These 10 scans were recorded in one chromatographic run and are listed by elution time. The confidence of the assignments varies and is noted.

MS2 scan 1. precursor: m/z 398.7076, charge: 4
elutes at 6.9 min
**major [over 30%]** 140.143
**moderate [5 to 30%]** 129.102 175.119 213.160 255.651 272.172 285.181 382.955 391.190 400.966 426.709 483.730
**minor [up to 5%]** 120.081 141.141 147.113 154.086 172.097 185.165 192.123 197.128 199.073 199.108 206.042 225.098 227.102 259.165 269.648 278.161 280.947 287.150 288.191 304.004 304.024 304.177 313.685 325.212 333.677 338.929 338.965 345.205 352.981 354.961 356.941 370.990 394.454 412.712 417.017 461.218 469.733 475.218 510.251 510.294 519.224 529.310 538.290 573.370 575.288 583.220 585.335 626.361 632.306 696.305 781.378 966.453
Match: FRPHQDANPEKPR
Est. probability: 99%
Alternatives: -
Elemental formula: C69H106N24O20 | Monoisotopic mass: 1590.8015 Da | Precursor error: -0.1 ppm | Share of listed intensity explained: 25% | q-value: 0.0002 | Protein match: Cell surface hyaluronidase CEMIP2 (CEMIP2, Q9UHN6) | Protein positions: 757-769 | Organism: Homo sapiens
Peak labels: immonium F = 120.081; y1 = 175.119; y3-NH3^2 = 192.123; b4^2 = 269.648; y2 = 272.172; b2-NH3 = 287.150; b2 = 304.177; y5^2 = 313.685; b5^2 = 333.677; b6^2 = 391.190; parent-NH3^4 = 394.454; b7^2 = 426.709; b8-NH3^2 = 475.218; b8^2 = 483.730; a4 = 510.294; y4 = 529.310; b4 = 538.290; y5 = 626.361; b6 = 781.378; b8 = 966.453

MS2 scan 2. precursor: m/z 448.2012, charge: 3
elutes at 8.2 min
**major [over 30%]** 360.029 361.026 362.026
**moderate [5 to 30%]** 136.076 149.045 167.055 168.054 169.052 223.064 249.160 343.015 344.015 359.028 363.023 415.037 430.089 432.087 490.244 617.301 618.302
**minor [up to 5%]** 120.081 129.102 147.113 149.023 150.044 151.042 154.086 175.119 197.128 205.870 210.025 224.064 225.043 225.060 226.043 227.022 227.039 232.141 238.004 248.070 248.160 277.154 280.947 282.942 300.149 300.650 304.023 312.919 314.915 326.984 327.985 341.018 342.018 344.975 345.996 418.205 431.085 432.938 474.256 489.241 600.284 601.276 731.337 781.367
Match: SC[+57.0215]NLHPC[+57.0215]PETK
Est. probability: 90%
Alternatives: -
Elemental formula: C54H87N17O19S2 | Monoisotopic mass: 1341.5806 Da | Precursor error: +0.9 ppm | Share of listed intensity explained: 4% | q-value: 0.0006 | Protein match: Papilin (PAPLN, O95428) | Protein positions: 354-364 | Organism: Homo sapiens
Peak labels: y1-H2O = 129.102; y1 = 147.113; b2 = 248.070; y2 = 248.160; y4 = 474.256; y6 = 731.337

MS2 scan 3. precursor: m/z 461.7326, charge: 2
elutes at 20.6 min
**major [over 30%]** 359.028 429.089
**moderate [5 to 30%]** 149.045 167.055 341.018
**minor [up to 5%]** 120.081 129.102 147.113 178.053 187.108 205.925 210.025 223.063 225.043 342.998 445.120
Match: DVELTSMK
Est. probability: 60%
Alternatives: other (confidence 40%)
Peak labels: y1-H2O = 129.102; y1 = 147.113; a2 = 187.108

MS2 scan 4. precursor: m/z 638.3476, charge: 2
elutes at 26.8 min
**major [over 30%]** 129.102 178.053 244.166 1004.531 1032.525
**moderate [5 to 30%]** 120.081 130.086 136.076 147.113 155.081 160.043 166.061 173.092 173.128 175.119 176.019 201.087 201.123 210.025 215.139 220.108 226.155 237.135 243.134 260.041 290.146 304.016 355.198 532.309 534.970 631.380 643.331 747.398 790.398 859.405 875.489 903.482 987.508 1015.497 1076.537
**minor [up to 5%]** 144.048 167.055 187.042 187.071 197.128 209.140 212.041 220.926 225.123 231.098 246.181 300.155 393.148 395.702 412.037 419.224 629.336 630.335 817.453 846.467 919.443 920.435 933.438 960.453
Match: RPNFQFLEPK
Est. probability: 99%
Alternatives: -
Elemental formula: C60H90N16O15 | Monoisotopic mass: 1274.6772 Da | Precursor error: +2.7 ppm | Share of listed intensity explained: 60% | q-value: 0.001 | Protein match: Protein ZAR1-like (ZAR1L, A6NP61) | Protein positions: 214-223 | Organism: Homo sapiens
Peak labels: immonium F = 120.081; y1-H2O = 129.102; y1-NH3 = 130.086; y1 = 147.113; LE-CO internal = 215.139; LE-H2O internal = 225.123; y2-H2O = 226.155; b2-NH3 = 237.135; LE internal = 243.134; y2 = 244.166; y3-H2O = 355.198; b6^2 = 395.702; parent-H2O^2 = 629.336; b5 = 643.331; b6 = 790.398; a7 = 875.489; b7 = 903.482; a8 = 1004.531; b8-NH3 = 1015.497; b8 = 1032.525
Further peaks fit a co-eluting peptide: AEGDSWVLNGTK (2+), giving b2 = 201.087; y4 = 419.224; y5 = 532.309; y6 = 631.380; y7 = 817.453; y10 = 1076.537

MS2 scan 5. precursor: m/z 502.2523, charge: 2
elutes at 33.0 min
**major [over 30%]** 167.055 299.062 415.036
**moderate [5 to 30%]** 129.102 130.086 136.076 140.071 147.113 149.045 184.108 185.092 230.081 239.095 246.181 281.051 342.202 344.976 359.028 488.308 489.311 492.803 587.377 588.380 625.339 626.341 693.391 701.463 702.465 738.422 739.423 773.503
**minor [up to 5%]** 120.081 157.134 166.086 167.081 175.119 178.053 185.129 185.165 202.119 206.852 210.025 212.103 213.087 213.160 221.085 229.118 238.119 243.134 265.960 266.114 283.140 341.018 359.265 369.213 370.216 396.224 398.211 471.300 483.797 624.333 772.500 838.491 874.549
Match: YM[+15.9949]LELYR
Est. probability: 80%
Alternatives: other (confidence 20%)
Peak labels: immonium Y = 136.076; y1 = 175.119; y5 = 693.391

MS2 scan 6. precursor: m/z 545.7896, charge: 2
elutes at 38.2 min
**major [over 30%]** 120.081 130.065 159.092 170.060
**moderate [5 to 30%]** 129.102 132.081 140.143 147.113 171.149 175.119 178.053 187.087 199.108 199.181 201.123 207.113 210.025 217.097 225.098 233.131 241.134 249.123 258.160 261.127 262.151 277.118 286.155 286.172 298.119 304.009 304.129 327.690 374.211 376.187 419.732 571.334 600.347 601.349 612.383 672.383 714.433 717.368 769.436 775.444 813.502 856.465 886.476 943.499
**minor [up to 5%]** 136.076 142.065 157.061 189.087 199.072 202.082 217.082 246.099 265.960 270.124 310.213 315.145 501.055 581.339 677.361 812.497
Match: FSSPTPLWR
Est. probability: 99%
Alternatives: -
Elemental formula: C52H75N13O13 | Monoisotopic mass: 1089.5607 Da | Precursor error: +3.6 ppm | Share of listed intensity explained: 35% | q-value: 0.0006 | Protein match: Uncharacterized aarF domain-containing protein kinase 5 (ADCK5, Q3MIX3) | Protein positions: 40-48 | Organism: Homo sapiens
Peak labels: immonium F = 120.081; immonium W = 159.092; y1 = 175.119; a2 = 207.113; b2-H2O = 217.097; y4^2 = 286.172; b3-H2O = 304.129; y5-H2O^2 = 327.690; y7-H2O^2 = 419.732; y4 = 571.334; y5 = 672.383; y6 = 769.436; y7 = 856.465; y8 = 943.499

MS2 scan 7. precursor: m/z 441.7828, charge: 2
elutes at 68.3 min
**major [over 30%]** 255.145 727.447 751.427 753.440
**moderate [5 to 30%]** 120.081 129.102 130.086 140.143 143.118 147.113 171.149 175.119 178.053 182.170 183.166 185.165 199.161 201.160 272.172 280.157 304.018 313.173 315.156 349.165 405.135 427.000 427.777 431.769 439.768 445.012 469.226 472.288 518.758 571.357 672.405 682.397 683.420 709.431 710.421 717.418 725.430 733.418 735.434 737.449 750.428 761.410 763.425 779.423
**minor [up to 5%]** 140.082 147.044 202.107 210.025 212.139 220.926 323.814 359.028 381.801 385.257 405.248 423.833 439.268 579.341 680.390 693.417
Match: KKGPSLPR
Est. probability: 60%
Alternatives: other (confidence 40%)
Peak labels: y1 = 175.119; y2-NH3 = 255.145; y2 = 272.172; y3 = 385.257; y4 = 472.288

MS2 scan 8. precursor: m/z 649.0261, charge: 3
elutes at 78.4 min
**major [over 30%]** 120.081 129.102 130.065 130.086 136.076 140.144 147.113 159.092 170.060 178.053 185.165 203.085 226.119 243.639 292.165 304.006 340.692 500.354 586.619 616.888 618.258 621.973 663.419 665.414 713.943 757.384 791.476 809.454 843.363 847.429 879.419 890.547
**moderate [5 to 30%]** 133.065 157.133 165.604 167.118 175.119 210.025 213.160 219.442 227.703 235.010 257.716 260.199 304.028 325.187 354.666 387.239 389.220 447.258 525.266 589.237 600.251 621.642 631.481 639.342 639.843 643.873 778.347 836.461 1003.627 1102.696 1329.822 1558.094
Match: MAASGAEPQVLVQYLVLR
Est. probability: 99%
Alternatives: -
Elemental formula: C87H145N23O25S | Monoisotopic mass: 1944.0503 Da | Precursor error: +3.2 ppm | Share of listed intensity explained: 22% | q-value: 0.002 | Protein match: Putative peptidyl-tRNA hydrolase PTRHD1 (PTRHD1, Q6GMV3) | Protein positions: 15-32 | Organism: Homo sapiens
Peak labels: immonium Y = 136.076; y1 = 175.119; b2 = 203.085; PQV internal = 325.187; y4 = 500.354; b7-H2O = 600.251; b7 = 618.258; y5 = 663.419; y6 = 791.476; b9 = 843.363; y7 = 890.547; y8 = 1003.627; y9 = 1102.696

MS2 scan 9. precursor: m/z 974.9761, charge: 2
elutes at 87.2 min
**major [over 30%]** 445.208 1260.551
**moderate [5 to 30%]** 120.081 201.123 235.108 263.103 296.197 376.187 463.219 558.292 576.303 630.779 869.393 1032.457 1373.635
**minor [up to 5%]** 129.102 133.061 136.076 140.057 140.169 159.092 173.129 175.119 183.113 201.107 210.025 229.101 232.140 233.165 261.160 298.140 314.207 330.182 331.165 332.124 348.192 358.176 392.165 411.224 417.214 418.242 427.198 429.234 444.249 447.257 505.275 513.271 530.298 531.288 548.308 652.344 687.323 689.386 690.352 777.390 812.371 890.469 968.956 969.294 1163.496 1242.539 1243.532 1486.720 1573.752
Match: DFISIIPMYGC[+57.0215]FSSVGR
Est. probability: 90%
Alternatives: -
Elemental formula: C88H133N21O25S2 | Monoisotopic mass: 1947.9223 Da | Precursor error: +7.9 ppm | Share of listed intensity explained: 88% | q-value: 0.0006 | Protein match: Astacin-like metalloendopeptidase (ASTL, Q6HA08) | Protein positions: 143-159 | Organism: Homo sapiens
Peak labels: immonium F = 120.081; immonium Y = 136.076; IS-CO internal = 173.129; y1 = 175.119; IS-H2O internal = 183.113; PM-CO internal = 201.107; IS internal = 201.123; PM internal = 229.101; y2 = 232.140; FI-CO internal = 233.165; a2 = 235.108; FI internal = 261.160; b2 = 263.103; ISI-H2O internal = 296.197; ISI internal = 314.207; a3 = 348.192; b3-H2O = 358.176; b3 = 376.187; PMY internal = 392.165; y4 = 418.242; b4-H2O = 445.208; b4 = 463.219; y5 = 505.275; a5 = 548.308; b5-H2O = 558.292; b5 = 576.303; y11^2 = 630.779; y6 = 652.344; y12^2 = 687.323; b6 = 689.386; y7 = 812.371; y8 = 869.393; y9 = 1032.457; y10 = 1163.496; y11-H2O = 1242.539; y11-NH3 = 1243.532; y11 = 1260.551; y12 = 1373.635; y13 = 1486.720; y14 = 1573.752

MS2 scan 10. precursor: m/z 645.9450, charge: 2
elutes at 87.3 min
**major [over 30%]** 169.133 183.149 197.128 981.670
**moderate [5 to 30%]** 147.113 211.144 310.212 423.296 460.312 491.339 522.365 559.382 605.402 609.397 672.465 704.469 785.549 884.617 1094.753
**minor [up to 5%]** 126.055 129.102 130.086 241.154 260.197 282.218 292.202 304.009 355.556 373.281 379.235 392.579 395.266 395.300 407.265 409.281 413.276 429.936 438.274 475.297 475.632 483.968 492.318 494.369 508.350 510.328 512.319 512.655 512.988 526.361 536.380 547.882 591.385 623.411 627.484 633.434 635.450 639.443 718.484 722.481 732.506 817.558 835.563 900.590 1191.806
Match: VPIPVLLVSLLK
Est. probability: 99%
Alternatives: -
Elemental formula: C64H115N13O14 | Monoisotopic mass: 1289.8686 Da | Precursor error: +5.3 ppm | Share of listed intensity explained: 85% | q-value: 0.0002 | Protein match: NACHT, LRR and PYD domains-containing protein 11 (NLRP11, P59045) | Protein positions: 253-264 | Organism: Homo sapiens
Peak labels: y1-H2O = 129.102; y1-NH3 = 130.086; y1 = 147.113; a2 = 169.133; PI-CO internal = 183.149; b2 = 197.128; PI internal = 211.144; y2 = 260.197; a3 = 282.218; b3-H2O = 292.202; b3 = 310.212; y3 = 373.281; b4 = 407.265; LLVS internal = 413.276; IPVL internal = 423.296; y4 = 460.312; y9^2 = 491.339; PVLLV internal = 522.365; y10^2 = 547.882; y5 = 559.382; PVLLVS internal = 609.397; PIPVLL internal = 633.434; y6 = 672.465; b7 = 732.506; y7 = 785.549; y8 = 884.617; b9-H2O = 900.590; y9 = 981.670; y10 = 1094.753; y11 = 1191.806

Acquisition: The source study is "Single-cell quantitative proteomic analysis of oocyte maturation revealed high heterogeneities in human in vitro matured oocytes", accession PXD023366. The sample was obtained from Homo sapiens. Sample conditions: material: oocyte (single cell); time: germinal vesicle stage; treatment: none (immature). The proteins had been digested by trypsin. Setup: Q Exactive HF, HCD.